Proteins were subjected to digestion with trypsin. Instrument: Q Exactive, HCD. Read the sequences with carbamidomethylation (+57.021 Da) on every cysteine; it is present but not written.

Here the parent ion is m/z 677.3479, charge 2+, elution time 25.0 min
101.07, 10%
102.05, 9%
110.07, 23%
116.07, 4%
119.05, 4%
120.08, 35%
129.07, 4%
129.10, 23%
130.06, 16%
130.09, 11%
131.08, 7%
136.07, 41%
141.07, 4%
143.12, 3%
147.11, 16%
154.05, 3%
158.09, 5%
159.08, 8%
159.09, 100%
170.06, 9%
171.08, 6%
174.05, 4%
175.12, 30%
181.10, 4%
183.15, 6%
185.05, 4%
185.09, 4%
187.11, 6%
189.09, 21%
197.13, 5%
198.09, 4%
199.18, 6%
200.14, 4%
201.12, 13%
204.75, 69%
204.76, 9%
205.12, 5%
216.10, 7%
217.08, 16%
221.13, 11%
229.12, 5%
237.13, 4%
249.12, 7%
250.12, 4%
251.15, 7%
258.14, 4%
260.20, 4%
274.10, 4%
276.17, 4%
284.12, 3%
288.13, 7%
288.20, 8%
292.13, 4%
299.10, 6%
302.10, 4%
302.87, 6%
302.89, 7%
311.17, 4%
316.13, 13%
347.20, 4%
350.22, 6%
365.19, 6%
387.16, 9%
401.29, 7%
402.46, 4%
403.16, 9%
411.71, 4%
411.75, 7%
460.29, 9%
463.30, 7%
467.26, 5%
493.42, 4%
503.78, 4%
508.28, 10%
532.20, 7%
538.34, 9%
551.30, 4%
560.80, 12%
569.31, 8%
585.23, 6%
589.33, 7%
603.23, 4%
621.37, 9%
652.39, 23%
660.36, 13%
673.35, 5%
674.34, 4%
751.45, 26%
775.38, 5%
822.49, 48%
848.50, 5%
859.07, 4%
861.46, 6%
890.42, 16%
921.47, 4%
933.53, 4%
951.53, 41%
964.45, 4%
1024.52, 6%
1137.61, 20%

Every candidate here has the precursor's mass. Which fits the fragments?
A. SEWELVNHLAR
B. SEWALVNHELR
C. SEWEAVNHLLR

The answer is C. Per candidate, the matched b and y ions number 9 for A, 7 for B and 15 for C.

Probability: 99%
Fragment annotation: imm. E (102.05), imm. H (110.07), y_1-NH3 (158.09), imm. W (159.09), y_1 (175.12), a_2 (189.09), b_2 (217.08), int. HL (251.15), int. EW-CO (288.13), y_2 (288.20), int. EW (316.13), int. NHL (365.19), int. WEA (387.16), y_3 (401.29), b_3 (403.16), y_7(2+) (411.75), y_8-H2O(2+) (467.26), b_4 (532.20), y_4 (538.34), y_9-NH3(2+) (560.80), y_9(2+) (569.31), b_5-H2O (585.23), b_5 (603.23), y_5 (652.39), y_6 (751.45), y_7 (822.49), y_8 (951.53), y_9 (1137.61)